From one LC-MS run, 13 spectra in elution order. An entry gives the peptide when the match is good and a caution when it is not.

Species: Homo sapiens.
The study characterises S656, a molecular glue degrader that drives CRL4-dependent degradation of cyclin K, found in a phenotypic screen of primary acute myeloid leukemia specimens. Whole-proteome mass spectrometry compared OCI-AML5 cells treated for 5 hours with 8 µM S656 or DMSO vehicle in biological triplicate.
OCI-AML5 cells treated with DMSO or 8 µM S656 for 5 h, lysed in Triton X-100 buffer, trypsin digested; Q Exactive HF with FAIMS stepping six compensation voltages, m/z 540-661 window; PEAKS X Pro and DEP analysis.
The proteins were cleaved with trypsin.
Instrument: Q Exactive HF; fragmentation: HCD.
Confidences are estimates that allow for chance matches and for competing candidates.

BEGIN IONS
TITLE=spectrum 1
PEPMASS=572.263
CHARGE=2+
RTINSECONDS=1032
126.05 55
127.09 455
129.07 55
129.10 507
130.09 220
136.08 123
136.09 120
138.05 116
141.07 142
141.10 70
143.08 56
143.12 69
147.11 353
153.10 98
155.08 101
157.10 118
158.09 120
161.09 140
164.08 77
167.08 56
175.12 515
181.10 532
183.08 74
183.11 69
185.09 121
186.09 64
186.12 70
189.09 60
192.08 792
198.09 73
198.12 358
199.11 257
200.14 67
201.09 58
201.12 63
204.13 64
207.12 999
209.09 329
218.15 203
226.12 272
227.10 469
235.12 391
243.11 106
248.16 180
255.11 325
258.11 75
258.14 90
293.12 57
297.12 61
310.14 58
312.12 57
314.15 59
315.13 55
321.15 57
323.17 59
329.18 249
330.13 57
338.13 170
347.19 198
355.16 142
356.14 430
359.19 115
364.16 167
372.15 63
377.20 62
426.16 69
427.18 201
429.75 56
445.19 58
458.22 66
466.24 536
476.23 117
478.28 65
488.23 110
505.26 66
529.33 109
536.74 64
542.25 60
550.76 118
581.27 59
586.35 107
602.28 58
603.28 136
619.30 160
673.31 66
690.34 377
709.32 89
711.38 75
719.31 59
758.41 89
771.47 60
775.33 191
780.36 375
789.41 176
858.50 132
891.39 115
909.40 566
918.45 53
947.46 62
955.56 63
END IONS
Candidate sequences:
* (+26)-AHEAQDAGYR	65%
* none of these	35%
Observed mass: 1142.511 Da
Annotated peaks:
136.08  Imm-Y
158.09  y1-NH3
175.12  y1
207.12  a2
235.12  b2
315.13  internal-AQD
321.15  y2-NH3
364.16  b3
372.15  internal-QDAG
466.24  y4
581.27  y5
709.32  y6
780.36  y7
891.39  y8-H2O
909.40  y8

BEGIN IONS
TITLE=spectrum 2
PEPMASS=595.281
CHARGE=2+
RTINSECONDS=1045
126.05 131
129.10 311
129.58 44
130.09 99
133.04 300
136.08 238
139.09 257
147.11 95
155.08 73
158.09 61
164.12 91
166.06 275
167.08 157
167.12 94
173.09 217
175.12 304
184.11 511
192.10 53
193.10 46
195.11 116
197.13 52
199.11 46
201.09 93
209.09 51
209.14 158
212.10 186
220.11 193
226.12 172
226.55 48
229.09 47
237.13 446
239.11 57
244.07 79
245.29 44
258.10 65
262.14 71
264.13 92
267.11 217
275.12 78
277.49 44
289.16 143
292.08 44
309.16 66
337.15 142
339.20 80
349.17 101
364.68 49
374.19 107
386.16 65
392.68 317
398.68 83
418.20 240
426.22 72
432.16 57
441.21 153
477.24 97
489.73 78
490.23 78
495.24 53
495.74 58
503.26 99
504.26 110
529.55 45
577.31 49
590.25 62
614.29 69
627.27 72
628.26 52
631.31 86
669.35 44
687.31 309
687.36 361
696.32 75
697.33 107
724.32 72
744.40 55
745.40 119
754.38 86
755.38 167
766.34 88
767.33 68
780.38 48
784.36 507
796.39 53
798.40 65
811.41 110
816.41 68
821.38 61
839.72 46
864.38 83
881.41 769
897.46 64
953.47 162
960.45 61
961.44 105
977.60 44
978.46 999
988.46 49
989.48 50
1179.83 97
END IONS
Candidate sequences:
* (cam)-GPPPPPGDENR	70%
* none of these	30%
Observed mass: 1188.547 Da
Annotated peaks:
158.09  y1-NH3
175.12  y1
184.11  a2
212.10  b2
289.16  y2
309.16  b3
392.68  y7++
418.20  y3
441.21  y8++
489.73  y9++
490.23  y9++ M+1
503.26  b5
590.25  y5
687.31  y6
766.34  y7-H2O
767.33  y7-NH3
784.36  y7
864.38  y8-NH3
881.41  y8
960.45  y9-H2O
961.44  y9-NH3
978.46  y9

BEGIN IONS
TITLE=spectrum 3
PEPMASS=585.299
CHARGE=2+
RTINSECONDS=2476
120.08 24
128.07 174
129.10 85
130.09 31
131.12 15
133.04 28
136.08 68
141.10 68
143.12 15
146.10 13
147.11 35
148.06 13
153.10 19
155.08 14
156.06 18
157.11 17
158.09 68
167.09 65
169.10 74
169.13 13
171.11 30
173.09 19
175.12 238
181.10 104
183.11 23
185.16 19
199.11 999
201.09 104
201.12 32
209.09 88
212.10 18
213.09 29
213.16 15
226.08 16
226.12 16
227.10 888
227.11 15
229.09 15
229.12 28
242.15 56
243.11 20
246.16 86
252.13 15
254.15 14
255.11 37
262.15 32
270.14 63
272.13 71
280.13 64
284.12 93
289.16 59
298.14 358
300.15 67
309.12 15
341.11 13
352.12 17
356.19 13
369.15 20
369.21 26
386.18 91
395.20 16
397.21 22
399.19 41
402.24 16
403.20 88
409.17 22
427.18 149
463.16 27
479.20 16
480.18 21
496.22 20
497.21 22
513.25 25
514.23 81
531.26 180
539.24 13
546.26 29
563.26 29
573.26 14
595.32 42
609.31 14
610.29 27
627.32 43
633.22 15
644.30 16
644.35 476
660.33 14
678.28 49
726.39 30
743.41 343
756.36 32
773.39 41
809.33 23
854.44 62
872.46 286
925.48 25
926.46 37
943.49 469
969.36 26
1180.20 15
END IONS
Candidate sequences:
* (+26)-EAAEVLQNNR	90%
Mods: an acetaldehyde adduct on the N-terminus; Calculated monoisotopic mass: 1168.5836 Da; From protein: NEDD8-conjugating enzyme Ubc12 (UBE2M, P61081); Observed mass: 1168.583 Da
Annotated peaks:
128.07  a1
156.06  b1
157.11  y1-H2O
158.09  y1-NH3
173.09  internal-AE-CO
175.12  y1
185.16  internal-VL-CO
199.11  a2
201.09  internal-AE
201.12  internal-EV-CO
209.09  b2-H2O
213.16  internal-VL
227.10  b2
229.09  internal-NN
229.12  internal-EV
242.15  internal-LQ
243.11  internal-QN
270.14  a3
272.13  y2-NH3
280.13  b3-H2O
289.16  y2
298.14  b3
300.15  internal-AEV
356.19  internal-LQN
386.18  y3-NH3
399.19  a4
403.20  y3
409.17  b4-H2O
427.18  b4
513.25  y4-H2O
514.23  y4-NH3
531.26  y4
627.32  y5-NH3
644.35  y5
726.39  y6-NH3
743.41  y6
854.44  y7-H2O
872.46  y7
925.48  y8-H2O
926.46  y8-NH3
943.49  y8

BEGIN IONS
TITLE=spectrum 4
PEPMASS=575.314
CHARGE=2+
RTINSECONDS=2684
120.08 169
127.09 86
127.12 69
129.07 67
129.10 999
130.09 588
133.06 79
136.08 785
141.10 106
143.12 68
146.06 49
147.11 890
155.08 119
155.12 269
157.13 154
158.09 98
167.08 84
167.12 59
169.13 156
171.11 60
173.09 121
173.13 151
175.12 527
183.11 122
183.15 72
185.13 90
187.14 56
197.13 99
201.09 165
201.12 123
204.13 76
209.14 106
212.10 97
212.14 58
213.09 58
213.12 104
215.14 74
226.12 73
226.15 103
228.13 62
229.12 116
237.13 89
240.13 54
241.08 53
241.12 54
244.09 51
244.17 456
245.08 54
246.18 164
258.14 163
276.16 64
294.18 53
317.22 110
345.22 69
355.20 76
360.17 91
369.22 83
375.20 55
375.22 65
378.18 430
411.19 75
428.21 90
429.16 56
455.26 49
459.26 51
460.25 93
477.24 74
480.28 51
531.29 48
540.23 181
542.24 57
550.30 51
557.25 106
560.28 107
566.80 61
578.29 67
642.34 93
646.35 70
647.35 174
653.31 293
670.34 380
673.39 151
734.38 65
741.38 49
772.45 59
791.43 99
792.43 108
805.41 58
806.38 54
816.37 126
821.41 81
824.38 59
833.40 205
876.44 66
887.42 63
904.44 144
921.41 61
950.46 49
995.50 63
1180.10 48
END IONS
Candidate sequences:
* (+26)-KGTDELYAVK	90%
Mods: an acetaldehyde adduct on the N-terminus; Calculated monoisotopic mass: 1148.6077 Da; From protein: Protein kinase C beta type (PRKCB, P05771); Observed mass: 1148.613 Da
Annotated peaks:
127.12  a1
129.10  y1-H2O
130.09  y1-NH3
136.08  Imm-Y
147.11  y1
155.12  b1
212.14  b2
246.18  y2
317.22  y3
411.19  b4-NH3
428.21  b4
480.28  y4
540.23  b5-NH3
557.25  b5
566.80  precursor-NH3++
642.34  a6
653.31  b6-NH3
670.34  b6
805.41  a7
816.37  b7-NH3
833.40  b7
876.44  a8
887.42  b8-NH3
904.44  b8
995.50  y9

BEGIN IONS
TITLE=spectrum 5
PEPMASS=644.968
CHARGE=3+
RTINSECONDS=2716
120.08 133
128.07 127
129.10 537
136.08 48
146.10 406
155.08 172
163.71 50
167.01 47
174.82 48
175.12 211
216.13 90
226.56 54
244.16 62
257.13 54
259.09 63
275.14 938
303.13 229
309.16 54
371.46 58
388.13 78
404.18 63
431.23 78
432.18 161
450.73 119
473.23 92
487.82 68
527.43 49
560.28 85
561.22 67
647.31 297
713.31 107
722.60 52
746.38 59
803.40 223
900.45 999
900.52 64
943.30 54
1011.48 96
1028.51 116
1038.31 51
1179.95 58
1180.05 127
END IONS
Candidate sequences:
* (+26)-EFEEESKQPGVSEQQR	90%
Mods: an acetaldehyde adduct on the N-terminus; Calculated monoisotopic mass: 1931.8861 Da; From protein: Metastasis-associated protein MTA2 (MTA2, O94776); Observed mass: 1931.882 Da
Annotated peaks:
120.08  Imm-F
128.07  a1
155.08  internal-PG
175.12  y1
216.13  internal-SK
259.09  internal-EE
275.14  a2
303.13  b2
388.13  internal-EEE
404.18  a3
431.23  y3
432.18  b3
450.73  y8++
473.23  internal-ESKQ
560.28  y4
561.22  b4
647.31  y5
746.38  y6
803.40  y7
900.45  y8
1011.48  y9-NH3
1028.51  y9

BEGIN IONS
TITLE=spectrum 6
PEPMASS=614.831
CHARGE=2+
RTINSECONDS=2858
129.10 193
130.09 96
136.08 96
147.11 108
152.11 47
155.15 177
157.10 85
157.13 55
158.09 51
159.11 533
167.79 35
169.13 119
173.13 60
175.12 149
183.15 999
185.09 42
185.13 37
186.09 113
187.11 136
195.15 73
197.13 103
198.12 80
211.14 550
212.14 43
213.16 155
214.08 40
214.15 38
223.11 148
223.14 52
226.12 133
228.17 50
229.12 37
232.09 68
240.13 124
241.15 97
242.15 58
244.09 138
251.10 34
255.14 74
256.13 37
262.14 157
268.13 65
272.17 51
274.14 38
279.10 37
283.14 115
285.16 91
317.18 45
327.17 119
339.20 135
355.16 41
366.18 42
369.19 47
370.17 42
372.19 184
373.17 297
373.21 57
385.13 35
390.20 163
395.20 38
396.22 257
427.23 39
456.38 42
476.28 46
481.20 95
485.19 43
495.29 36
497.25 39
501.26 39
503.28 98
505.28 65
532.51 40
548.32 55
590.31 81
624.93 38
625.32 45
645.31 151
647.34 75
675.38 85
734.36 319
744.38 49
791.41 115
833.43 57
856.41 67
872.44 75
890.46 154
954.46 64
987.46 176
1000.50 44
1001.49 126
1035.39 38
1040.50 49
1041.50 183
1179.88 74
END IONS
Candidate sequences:
* (+26)-IAQGVSGSIQDK	85%
* none of these	15%
Mods: an acetaldehyde adduct on the N-terminus; Calculated monoisotopic mass: 1227.6459 Da; From protein: Inosine-5'-monophosphate dehydrogenase 1 (IMPDH1, P20839); Observed mass: 1227.647 Da
Annotated peaks:
129.10  y1-H2O
130.09  y1-NH3
147.11  y1
157.10  internal-GV
158.09  internal-QG-CO
159.11  internal-VS-CO
183.15  a2
186.09  internal-QG
187.11  internal-VS
211.14  b2
214.08  internal-SGS-H2O
214.15  internal-IQ-CO
232.09  internal-SGS
242.15  internal-IQ
244.09  internal-QD
262.14  y2
285.16  internal-QGV
339.20  b3
372.19  y3-H2O
373.17  y3-NH3
390.20  y3
396.22  b4
495.29  b5
503.28  y4
590.31  y5
647.34  y6
734.36  y7
833.43  y8
872.44  y9-H2O
890.46  y9
1000.50  y10-H2O
1001.49  y10-NH3

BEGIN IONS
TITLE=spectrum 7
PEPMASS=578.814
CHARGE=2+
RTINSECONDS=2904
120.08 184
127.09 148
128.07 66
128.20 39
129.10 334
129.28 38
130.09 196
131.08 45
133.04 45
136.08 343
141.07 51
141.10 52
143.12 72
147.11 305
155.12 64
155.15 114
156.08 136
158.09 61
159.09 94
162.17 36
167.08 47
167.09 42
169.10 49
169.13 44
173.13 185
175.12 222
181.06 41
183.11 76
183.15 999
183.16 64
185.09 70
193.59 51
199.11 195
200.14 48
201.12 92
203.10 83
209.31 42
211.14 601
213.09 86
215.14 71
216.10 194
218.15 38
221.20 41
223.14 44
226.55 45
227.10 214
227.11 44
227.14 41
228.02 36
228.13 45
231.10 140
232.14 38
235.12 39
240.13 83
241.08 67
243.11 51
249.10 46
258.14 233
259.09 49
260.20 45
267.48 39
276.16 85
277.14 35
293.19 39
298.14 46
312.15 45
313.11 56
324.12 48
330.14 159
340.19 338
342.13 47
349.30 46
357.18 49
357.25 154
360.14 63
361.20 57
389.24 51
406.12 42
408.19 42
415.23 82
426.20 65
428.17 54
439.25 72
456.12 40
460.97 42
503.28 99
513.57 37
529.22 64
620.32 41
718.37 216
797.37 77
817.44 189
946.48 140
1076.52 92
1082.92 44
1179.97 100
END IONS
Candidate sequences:
* (+26)-LAEVSQNIEK	85%
* none of these	15%
Mods: an acetaldehyde adduct on the N-terminus; Calculated monoisotopic mass: 1155.6136 Da; From protein: Formin-binding protein 1 (FNBP1, Q96RU3); Observed mass: 1155.613 Da
Annotated peaks:
129.10  y1-H2O
130.09  y1-NH3
147.11  y1
183.15  a2
211.14  b2
258.14  y2-H2O
276.16  y2
330.14  internal-SQN
340.19  b3
357.18  internal-NIE
389.24  y3
439.25  b4
503.28  y4
718.37  y6
817.44  y7
946.48  y8

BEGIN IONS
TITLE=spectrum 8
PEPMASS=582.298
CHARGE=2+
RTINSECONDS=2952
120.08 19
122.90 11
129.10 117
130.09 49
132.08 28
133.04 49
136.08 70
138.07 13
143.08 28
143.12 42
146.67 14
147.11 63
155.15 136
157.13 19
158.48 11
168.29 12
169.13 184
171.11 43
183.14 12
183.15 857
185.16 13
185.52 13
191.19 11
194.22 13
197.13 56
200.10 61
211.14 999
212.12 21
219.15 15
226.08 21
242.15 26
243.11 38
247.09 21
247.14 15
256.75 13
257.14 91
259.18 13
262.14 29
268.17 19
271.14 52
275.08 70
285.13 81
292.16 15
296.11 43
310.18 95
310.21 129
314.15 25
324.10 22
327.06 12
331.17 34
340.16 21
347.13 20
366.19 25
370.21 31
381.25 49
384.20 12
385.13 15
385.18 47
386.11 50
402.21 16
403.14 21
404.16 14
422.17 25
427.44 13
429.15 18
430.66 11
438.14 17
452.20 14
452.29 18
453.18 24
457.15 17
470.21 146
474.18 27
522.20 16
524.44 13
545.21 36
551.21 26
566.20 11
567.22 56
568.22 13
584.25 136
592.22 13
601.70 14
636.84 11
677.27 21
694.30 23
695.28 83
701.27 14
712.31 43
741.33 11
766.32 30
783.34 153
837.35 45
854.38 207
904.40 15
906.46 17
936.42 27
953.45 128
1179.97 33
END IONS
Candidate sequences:
* (+26)-IAVAAQNC(cam)YK	85%
* none of these	15%
Mods: an acetaldehyde adduct on the N-terminus and carbamidomethylation on C8; Calculated monoisotopic mass: 1162.5805 Da; From protein: Triosephosphate isomerase (TPI1, P60174); Observed mass: 1162.581 Da
Annotated peaks:
129.10  y1-H2O
130.09  y1-NH3
133.04  Imm-C(cam)
136.08  Imm-Y
143.08  internal-AA
143.12  internal-AV-CO
147.11  y1
171.11  internal-AV
183.15  a2
200.10  internal-AQ
211.14  b2
242.15  internal-AVA
243.11  internal-QN
247.09  internal-NC(cam)-CO
271.14  internal-AAQ
275.08  internal-NC(cam)
292.16  y2-H2O
296.11  internal-C(cam)Y-CO
310.18  y2
310.21  b3
314.15  internal-AQN
324.10  internal-C(cam)Y
370.21  internal-VAAQ
381.25  b4
385.18  internal-AAQN
403.14  internal-QNC(cam)
438.14  internal-NC(cam)Y
452.20  y3-H2O
452.29  b5
453.18  y3-NH3
470.21  y3
474.18  internal-AQNC(cam)
566.20  internal-QNC(cam)Y
567.22  y4-NH3
584.25  y4
695.28  y5-NH3
712.31  y5
766.32  y6-NH3
783.34  y6
837.35  y7-NH3
854.38  y7
936.42  y8-NH3
953.45  y8

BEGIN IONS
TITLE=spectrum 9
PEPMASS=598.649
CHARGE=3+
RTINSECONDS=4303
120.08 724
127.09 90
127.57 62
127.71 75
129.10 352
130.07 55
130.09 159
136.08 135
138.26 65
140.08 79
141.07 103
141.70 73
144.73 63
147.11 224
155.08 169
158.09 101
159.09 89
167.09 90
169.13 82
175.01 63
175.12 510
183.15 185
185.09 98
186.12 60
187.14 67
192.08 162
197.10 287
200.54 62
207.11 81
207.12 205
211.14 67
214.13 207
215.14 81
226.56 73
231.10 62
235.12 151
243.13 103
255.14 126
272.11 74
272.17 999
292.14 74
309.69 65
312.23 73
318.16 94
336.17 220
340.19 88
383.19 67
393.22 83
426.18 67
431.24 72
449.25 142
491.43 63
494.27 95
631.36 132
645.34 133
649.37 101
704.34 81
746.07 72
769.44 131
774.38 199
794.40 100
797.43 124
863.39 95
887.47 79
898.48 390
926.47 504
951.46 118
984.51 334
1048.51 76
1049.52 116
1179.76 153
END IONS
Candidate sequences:
* (+26)-AHTLLSPPSANNATFAR	85%
* none of these	15%
Mods: an acetaldehyde adduct on the N-terminus; Calculated monoisotopic mass: 1792.9220 Da; From protein: DNA polymerase delta subunit 2 (POLD2, P49005); Observed mass: 1792.925 Da
Annotated peaks:
120.08  Imm-F
158.09  y1-NH3
175.12  y1
207.12  a2
235.12  b2
318.16  b3-H2O
336.17  b3
393.22  y3
431.24  b4-H2O
449.25  b4
494.27  y4
631.36  b6-H2O
649.37  b6
951.46  y9
1048.51  y10

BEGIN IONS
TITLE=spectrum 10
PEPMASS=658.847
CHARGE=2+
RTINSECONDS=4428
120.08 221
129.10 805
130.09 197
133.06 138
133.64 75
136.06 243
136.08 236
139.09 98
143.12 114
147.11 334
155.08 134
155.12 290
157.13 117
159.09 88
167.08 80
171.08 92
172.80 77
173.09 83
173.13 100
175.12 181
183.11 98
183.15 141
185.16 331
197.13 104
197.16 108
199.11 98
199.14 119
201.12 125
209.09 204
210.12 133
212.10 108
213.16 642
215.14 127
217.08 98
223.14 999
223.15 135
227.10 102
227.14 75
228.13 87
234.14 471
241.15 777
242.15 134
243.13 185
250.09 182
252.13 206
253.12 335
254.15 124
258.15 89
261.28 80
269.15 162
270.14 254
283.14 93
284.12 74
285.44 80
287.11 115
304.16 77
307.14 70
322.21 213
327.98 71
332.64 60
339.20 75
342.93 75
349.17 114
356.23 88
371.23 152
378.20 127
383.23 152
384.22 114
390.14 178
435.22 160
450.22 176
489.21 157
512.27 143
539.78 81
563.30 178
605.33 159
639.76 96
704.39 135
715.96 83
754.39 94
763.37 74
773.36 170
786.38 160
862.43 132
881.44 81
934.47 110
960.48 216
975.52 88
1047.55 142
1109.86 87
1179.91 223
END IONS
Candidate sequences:
* (+26)-DKLELEITDSK	85%
* none of these	15%
Mods: an acetaldehyde adduct on the N-terminus; Calculated monoisotopic mass: 1315.6871 Da; From protein: General vesicular transport factor p115 (USO1, O60763); Observed mass: 1315.679 Da
Annotated peaks:
129.10  y1-H2O
130.09  y1-NH3
147.11  y1
234.14  y2
242.15  a2
252.13  b2-H2O
253.12  b2-NH3
270.14  b2
349.17  y3
383.23  b3
450.22  y4
512.27  b4
563.30  y5
754.39  b6
934.47  y8
1047.55  y9

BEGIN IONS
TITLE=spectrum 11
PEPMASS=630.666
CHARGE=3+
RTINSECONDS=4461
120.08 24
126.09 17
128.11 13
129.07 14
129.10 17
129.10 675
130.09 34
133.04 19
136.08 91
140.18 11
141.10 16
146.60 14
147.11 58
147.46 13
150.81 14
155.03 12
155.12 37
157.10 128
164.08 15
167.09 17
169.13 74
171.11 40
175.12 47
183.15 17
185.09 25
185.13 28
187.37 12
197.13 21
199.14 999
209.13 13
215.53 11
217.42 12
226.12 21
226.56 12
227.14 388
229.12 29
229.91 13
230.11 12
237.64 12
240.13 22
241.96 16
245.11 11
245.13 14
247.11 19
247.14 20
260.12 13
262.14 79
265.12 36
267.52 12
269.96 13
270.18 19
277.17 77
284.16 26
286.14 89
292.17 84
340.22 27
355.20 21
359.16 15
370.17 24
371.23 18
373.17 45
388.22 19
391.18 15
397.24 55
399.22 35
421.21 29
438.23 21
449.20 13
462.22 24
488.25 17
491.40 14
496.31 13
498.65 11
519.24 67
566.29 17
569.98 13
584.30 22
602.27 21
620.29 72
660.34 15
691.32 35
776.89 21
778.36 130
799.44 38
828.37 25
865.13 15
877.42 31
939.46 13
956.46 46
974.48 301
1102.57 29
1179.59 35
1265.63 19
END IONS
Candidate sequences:
* (+26)-SLIGVEYKPVSATGAEDK	90%
Mods: an acetaldehyde adduct on the N-terminus; Calculated monoisotopic mass: 1888.9782 Da; From protein: Bifunctional glutamate/proline--tRNA ligase (EPRS1, P07814); Observed mass: 1888.976 Da
Annotated peaks:
129.07  internal-GA
129.10  y1-H2O
130.09  y1-NH3
136.08  Imm-Y
147.11  y1
157.10  internal-GV
169.13  internal-PV-CO
171.11  internal-IG
197.13  internal-PV
199.14  a2
209.13  b2-H2O
227.14  b2
229.12  internal-VE
230.11  internal-ATG
245.11  y2-NH3
260.12  y5++
262.14  y2
270.18  internal-IGV
284.16  internal-PVS
286.14  internal-GVE
292.17  internal-YK
340.22  b3
355.20  internal-PVSA
359.16  internal-TGAE
373.17  y3-H2O
391.18  y3
397.24  b4
399.22  internal-IGVE
421.21  internal-EYK
449.20  internal-GVEY
462.22  y4
496.31  b5
519.24  y5
602.27  y6-H2O
620.29  y6
691.32  y7
778.36  y8
877.42  y9
956.46  y10-H2O
974.48  y10
1102.57  y11
1265.63  y12

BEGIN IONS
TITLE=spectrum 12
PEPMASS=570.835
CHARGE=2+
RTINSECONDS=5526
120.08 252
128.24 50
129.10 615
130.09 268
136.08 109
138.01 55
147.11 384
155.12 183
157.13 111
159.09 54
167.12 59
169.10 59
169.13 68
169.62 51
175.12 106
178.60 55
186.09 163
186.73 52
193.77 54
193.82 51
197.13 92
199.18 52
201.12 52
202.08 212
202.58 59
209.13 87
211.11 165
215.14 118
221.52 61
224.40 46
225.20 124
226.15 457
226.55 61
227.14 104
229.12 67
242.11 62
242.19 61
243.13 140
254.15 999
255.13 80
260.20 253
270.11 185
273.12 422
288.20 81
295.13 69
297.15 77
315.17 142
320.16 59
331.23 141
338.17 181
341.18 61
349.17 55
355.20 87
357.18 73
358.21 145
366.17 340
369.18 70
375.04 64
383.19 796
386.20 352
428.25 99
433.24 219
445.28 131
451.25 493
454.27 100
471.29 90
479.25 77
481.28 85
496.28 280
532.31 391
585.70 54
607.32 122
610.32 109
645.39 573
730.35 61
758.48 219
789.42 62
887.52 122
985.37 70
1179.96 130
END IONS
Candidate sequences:
* (+26)-INEILSNALK	90%
Mods: an acetaldehyde adduct on the N-terminus; Calculated monoisotopic mass: 1139.6550 Da; From protein: Heterogeneous nuclear ribonucleoprotein M (HNRNPM, P52272); Observed mass: 1139.655 Da
Annotated peaks:
129.10  y1-H2O
130.09  y1-NH3
147.11  y1
186.09  internal-NA
201.12  internal-LS
202.08  internal-SN
215.14  internal-EI-CO
226.15  a2
242.19  y2-H2O
243.13  internal-EI
254.15  b2
260.20  y2
273.12  internal-SNA
297.15  internal-LSN-H2O
315.17  internal-LSN
331.23  y3
355.20  a3
357.18  internal-NEI
366.17  b3-NH3
383.19  b3
386.20  internal-LSNA
428.25  y4-NH3
445.28  y4
479.25  b4-NH3
496.28  b4
532.31  y5
645.39  y6
758.48  y7
887.52  y8

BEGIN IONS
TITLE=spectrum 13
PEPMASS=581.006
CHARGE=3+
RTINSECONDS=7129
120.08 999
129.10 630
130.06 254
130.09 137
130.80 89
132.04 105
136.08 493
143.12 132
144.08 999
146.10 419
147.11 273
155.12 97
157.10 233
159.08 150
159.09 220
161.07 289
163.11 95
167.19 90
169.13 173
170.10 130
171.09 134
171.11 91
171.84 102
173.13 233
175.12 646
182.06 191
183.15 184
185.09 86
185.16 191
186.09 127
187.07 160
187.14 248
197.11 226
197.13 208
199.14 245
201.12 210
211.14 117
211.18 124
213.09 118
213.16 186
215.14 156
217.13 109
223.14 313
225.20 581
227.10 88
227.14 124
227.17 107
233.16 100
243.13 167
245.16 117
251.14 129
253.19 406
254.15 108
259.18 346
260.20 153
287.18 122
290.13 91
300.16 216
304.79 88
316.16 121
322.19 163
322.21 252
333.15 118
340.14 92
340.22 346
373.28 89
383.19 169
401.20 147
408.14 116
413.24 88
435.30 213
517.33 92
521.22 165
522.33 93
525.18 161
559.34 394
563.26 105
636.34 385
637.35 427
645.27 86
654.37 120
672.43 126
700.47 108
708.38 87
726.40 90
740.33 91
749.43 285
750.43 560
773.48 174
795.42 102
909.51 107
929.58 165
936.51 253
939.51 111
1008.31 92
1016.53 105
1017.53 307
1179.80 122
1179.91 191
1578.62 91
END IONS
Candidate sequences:
* (+26)-ILSISADIETIGEILK	85%
* none of these	15%
Mods: an acetaldehyde adduct on the N-terminus; Calculated monoisotopic mass: 1739.9921 Da; From protein: Heterogeneous nuclear ribonucleoprotein K (HNRNPK, P61978); Observed mass: 1739.996 Da
Annotated peaks:
129.10  y1-H2O
130.09  y1-NH3
147.11  y1
187.14  y3++
225.20  a2
253.19  b2
260.20  y2
322.21  b3-H2O
340.22  b3
373.28  y3
435.30  b4-H2O
522.33  b5-H2O
559.34  y5
636.34  y12-NH3++
672.43  y6
726.40  b7
773.48  y7